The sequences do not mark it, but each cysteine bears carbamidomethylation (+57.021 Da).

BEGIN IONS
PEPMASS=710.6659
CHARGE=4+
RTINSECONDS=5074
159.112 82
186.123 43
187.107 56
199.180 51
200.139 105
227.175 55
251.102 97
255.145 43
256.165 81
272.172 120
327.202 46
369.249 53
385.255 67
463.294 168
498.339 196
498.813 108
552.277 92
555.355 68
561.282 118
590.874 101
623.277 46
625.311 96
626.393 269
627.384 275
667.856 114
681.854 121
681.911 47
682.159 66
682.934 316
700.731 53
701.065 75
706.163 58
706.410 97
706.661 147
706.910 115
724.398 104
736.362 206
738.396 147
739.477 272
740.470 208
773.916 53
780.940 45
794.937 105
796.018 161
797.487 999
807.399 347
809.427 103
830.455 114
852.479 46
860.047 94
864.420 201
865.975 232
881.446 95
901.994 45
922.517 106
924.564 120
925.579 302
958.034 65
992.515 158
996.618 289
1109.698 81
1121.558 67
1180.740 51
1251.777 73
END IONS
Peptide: DYSRTIAGKEQLLIAAIAKGLEIIPR
ID confidence: firm, 99%
Mods: none
Molecular formula: C128H219N35O37
Monoisotopic mass: 2838.6331 Da
Mass error: +0.5 ppm
Explained intensity: 91%
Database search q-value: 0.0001
From protein: T-complex protein 1 subunit eta (CCT7, Q9VHL2)
Species: Drosophila melanogaster
Order not fixed by the main ion series: Y2-T5, P25-R26
Fragment annotation:
y7	797.487
b7	807.399
y13++	682.934
y8	925.579
y9	996.618
y5	627.384
y14++	739.477
y12++	626.393
b16++	865.975
y6	740.470
b6	736.362
b8	864.420
y4	498.339
y8++	463.294
y15++	796.018
b9	992.515
p-NH3++++ 13C	706.661
b13++	738.396
b12++	681.854
y17++	924.564
y2	272.172
b10++	561.282
p-NH3++++ 13C2	706.910
b15++	830.455
y9++	498.813
b17++	922.517
AK internal	200.139
b14++	794.937
y11++	590.874
a2	251.102
p-NH3++++	706.410
b11++	625.311
y16++	860.047
b10-H2O++	552.277
y10	1109.698
IAA internal	256.165
b20+++ 13C	701.065
y12	1251.777
y10++	555.355
b10	1121.558
y3	385.255
y25++++ 13C	682.159
b18++	958.034
p-H2O++++	706.163
LL internal	227.175
LIAA internal	369.249
b20+++	700.731
y11	1180.740
LL-CO internal	199.180
y25++++	681.911
b5	623.277
AAIA internal	327.202
GK internal	186.123
y2-NH3	255.145

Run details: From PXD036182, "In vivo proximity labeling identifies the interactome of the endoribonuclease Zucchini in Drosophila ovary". The sample originates from Drosophila melanogaster. TurboID proximity labeling in Drosophila ovaries was used to map the proximal proteome of the piRNA biogenesis endoribonuclease Zucchini (Zuc). Biotinylated peptides from ovaries expressing Zuc-TurboID were compared with a control TurboID construct, here a nuclear export signal (NES) TurboID. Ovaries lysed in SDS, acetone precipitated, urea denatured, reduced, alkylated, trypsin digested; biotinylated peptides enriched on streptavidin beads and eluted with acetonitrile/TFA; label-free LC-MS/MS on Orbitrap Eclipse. Conditions of this sample: material: ovary; genotype: transgenic Zucchini-TurboID; treatment: bait: Zucchini-TurboID; extract: streptavidin-enriched biotinylated peptides. Protein cleavage by trypsin. Setup: Orbitrap Eclipse, HCD.